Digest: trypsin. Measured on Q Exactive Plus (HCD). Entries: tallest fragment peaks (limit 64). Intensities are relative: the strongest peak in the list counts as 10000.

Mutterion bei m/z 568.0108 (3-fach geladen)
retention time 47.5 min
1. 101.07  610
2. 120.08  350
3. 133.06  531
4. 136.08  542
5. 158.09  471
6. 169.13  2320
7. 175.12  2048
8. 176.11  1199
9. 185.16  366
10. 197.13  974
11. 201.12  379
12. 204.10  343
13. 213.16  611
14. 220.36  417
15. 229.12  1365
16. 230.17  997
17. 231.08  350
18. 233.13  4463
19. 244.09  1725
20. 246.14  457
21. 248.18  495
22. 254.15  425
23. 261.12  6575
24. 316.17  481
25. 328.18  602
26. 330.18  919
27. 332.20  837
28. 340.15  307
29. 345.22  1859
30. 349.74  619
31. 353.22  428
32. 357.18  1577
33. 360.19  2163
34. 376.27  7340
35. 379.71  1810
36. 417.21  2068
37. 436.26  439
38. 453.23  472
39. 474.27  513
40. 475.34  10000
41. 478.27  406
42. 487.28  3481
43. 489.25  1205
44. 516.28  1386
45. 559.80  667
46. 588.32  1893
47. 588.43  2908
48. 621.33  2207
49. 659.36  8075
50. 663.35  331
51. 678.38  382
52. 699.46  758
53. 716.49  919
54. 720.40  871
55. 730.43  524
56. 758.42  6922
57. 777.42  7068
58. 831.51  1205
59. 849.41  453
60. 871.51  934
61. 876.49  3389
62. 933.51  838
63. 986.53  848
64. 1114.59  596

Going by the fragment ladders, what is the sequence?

Neutral mass 1701.011 Da (precursor m/z 568.0108, 3+).

Reading from the C-terminal end, the y series starts at water plus a proton (19.018):
y1 376.27: +357.25 = K(+229.16)
y2 475.34: +99.07 = V
y3 588.43: +113.09 = L/I
y4 716.49: +128.06 = Q
y5 831.51: +115.02 = D
From the last y ion to the intact peptide (MH+): 870.51 = a stretch that the mass alone does not identify

Stepping through the b ions from the N-terminus, beginning from a proton (1.007):
b ion 489.25: +488.24 = perhaps C(+57.02) + V, or M + Q, after taking off the terminal +229.16 (order unknown)
b ion 588.32: +99.07 = V
b ion 659.36: +71.04 = A
b ion 758.42: +99.06 = V
b ion 871.51: +113.09 = L/I
b ion 986.53: +115.02 = D
b ion 1114.59: +128.06 = Q
Interval from the last b ion to the full peptide (MH+ less H2O): 569.42 = a stretch that the mass alone does not identify

Together the steps give (488.24 Da)VAVLDQLVK(tmt), with each open stretch written as its mass. L stands for leucine or isoleucine, which have the same mass.

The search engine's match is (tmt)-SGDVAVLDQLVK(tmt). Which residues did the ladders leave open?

The gap of 488.24 is (tmt)-SGD, calculated 488.243.
Total: 1701.008 Da calculated, 1701.011 Da from the precursor.

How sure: secure, 99%
Marked peaks: 475.34: y2, 659.36: b5, 376.27: y1, 758.42: b6, 588.43: y3, 588.32: b4, 244.09: DQ internal, 357.18: LDQ internal, 229.12: LD internal, 489.25: b3, 831.51: y5, 230.17: tag ion, 871.51: b7, 716.49: y4, 986.53: b8, 699.46: y4-NH3, 213.16: VL internal, 101.07: imm. Q, 328.18: VLD internal, 1114.59: b9, 730.43: a6, 201.12: LD-CO internal, 185.16: VL-CO internal